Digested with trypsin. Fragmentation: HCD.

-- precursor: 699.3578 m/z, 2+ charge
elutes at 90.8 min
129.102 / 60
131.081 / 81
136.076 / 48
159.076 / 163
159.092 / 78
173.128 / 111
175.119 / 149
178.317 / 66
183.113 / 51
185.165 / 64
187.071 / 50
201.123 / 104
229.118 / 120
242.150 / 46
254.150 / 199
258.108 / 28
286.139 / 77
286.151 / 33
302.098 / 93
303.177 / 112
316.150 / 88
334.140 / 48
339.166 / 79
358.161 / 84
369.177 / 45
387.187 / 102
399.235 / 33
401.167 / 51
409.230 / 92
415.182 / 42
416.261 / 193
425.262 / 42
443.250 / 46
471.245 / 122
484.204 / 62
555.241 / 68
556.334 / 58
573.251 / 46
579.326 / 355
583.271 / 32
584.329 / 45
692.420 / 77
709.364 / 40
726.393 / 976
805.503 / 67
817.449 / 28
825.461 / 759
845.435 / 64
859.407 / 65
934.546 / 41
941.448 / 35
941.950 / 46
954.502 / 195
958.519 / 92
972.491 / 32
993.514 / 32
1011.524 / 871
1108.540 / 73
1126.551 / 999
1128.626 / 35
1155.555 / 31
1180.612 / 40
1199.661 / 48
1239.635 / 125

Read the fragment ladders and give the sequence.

The neutral mass is 1396.701 Da for the 2+ precursor at m/z 699.3578.

y series, read from the C-terminus, beginning at water plus a proton (19.018):
y1 175.119: +156.101 = R
y2 303.177: +128.058 = Q
y3 416.261: +113.084 = L/I
y4 579.326: +163.065 = Y
y5 726.393: +147.067 = F
y6 825.461: +99.068 = V
y7 954.502: +129.041 = E
y8 1011.524: +57.022 = G
y9 1126.551: +115.027 = D
y10 1239.635: +113.084 = L/I
Beyond the last y ion, up to the whole peptide (MH+): 158.07 = a gap consistent with A + S, or G + T

b series, N-terminal residue first, counted from a proton (1.007):
b2 159.076: +158.069 = a gap consistent with A + S, or G + T
b4 387.187: +228.111 = a gap consistent with D + L/I, or E + V, or M + P
b(n) 573.251: +186.064 = a gap consistent with W, or A + D, or E + G

Reading, N- to C-terminus: <gap 158.069>LDGEVFYLQR (unresolved stretches are given as masses). Any L could be I.

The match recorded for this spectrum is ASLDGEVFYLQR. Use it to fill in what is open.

158.069 = AS (calculated 158.069)
Total: 1396.699 Da calculated, 1396.701 Da from the precursor.

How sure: 99%
Ion assignments: y1 +R 175.119; y2 +Q 303.177; y3 +L 416.261; y4 +Y 579.326; y5 +F 726.393; y6 +V 825.461; y7 +E 954.502; y8 +G 1011.524; y9 +D 1126.551; y10 +L 1239.635; b2 +AS 159.076; b4 +LD 387.187; b6 +GE 573.251; y2-NH3 286.151; y3-NH3 399.235; y5-NH3 709.364; y8-H2O 993.514; y9-H2O 1108.540; b3-H2O 254.150; b4-H2O 369.177; b6-H2O 555.241; a2 131.081; SL-CO internal 173.128; SL-H2O internal 183.113; GE internal 187.071; SL internal 201.123; LD internal 229.118; LQ internal 242.150; LDG internal 286.139; DGE internal 302.098; SLD internal 316.150; DGEV internal 401.167; LDGE internal 415.182; immonium Y 136.076